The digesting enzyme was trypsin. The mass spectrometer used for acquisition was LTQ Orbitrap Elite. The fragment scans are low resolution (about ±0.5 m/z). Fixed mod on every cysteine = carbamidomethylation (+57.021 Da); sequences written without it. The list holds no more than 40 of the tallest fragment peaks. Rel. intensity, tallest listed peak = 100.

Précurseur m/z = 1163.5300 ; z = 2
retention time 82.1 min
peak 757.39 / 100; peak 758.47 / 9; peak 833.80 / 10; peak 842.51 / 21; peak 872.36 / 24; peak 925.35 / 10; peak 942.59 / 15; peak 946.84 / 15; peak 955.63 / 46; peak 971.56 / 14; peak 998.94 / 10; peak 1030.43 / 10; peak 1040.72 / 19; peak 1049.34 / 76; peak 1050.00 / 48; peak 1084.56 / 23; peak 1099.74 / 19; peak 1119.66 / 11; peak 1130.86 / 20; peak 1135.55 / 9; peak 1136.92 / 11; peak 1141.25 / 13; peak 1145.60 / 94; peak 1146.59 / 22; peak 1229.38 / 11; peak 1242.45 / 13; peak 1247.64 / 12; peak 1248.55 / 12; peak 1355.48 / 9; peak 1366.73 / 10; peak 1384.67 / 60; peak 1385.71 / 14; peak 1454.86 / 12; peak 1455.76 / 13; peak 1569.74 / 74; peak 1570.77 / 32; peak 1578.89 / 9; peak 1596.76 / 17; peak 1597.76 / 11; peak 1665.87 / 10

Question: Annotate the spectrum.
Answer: 757.39 y6, 758.47 y6 M+1, 842.51 y14(2+), 872.36 y7, 955.63 y16(2+), 971.56 y8, 998.94 y17(2+), 1049.34 y18(2+), 1084.56 y9, 1242.45 b11, 1247.64 y10, 1384.67 y11, 1385.71 y11 M+1, 1454.86 b13, 1455.76 b13 M+1, 1569.74 b14, 1570.77 b14 M+1, 1596.76 y13, 1597.76 y13 M+1

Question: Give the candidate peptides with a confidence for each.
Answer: IDTSPESPDHYLVDHCIDGR - secure

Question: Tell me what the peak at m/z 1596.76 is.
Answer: Identity of m/z 1596.76: y13 - the last 13 residues (PDHYLVDHCIDGR), charge 1+.

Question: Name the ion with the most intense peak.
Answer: The identity of the m/z 757.39 peak is y6: the last 6 residues (HCIDGR), charge 1+.